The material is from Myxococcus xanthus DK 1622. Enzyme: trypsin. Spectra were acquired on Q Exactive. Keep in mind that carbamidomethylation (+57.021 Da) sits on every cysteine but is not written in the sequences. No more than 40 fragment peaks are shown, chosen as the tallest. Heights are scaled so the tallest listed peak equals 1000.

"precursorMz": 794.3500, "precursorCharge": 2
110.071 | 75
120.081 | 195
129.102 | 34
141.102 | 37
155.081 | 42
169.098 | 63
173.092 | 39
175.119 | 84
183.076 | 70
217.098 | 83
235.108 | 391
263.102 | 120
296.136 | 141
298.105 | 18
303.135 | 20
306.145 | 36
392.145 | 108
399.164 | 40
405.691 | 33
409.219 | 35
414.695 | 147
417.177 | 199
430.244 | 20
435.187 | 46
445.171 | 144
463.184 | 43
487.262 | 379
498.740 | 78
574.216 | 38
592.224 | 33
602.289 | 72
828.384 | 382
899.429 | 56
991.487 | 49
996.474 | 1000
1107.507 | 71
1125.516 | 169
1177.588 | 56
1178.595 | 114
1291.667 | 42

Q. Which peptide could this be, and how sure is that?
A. {"EAN[Deamidated]FEPAPEDGPGTR": "98%"}

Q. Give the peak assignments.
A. 120.081 is F immonium, 141.102 is int PA-28, 155.081 is int GP, 169.098 is int PA, 173.092 is a2, 175.119 is y1, 183.076 is b2-18, 235.108 is int N[Deamidated]F-28, 263.102 is int N[Deamidated]F, 298.105 is b3-18, 392.145 is int N[Deamidated]FE, 405.691 is y8-18^2+, 414.695 is y8^2+, 430.244 is y4, 435.187 is a4, 445.171 is b4-18, 463.184 is b4, 487.262 is y5, 498.740 is y10^2+, 574.216 is b5-18, 592.224 is b5, 602.289 is y6, 828.384 is y8, 899.429 is y9, 996.474 is y10, 1107.507 is y11-18, 1125.516 is y11

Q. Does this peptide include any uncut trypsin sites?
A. Missed cleavages: none.

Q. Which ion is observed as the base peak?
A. At m/z 996.474 the ion is y10, which denotes the last 10 residues (PAPEDGPGTR), charge 1+.